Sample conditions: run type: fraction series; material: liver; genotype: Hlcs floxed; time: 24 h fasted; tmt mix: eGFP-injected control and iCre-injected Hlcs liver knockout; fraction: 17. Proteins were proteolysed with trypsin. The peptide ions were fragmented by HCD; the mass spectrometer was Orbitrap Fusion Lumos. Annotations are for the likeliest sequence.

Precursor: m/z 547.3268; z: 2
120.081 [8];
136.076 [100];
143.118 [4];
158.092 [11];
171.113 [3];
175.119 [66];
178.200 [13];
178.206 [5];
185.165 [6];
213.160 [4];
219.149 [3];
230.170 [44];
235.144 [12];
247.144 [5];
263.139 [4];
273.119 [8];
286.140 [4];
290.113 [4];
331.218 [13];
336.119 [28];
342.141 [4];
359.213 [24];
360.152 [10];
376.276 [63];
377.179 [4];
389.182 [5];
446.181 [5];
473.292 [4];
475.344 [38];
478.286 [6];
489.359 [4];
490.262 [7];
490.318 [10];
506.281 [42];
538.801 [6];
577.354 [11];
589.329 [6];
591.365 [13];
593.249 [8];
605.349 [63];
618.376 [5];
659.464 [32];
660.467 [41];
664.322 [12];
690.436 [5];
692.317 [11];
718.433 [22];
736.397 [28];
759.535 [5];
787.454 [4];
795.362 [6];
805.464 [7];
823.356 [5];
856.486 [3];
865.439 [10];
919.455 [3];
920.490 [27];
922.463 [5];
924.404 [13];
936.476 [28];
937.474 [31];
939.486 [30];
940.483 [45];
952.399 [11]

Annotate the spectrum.
376.276,y1+
475.344,y2+
659.464,y4+
336.119,b3+
136.076,imm(Y)
230.170,cleaved tag

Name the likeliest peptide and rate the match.
GDYVLAVK[+229.1629] - 0.95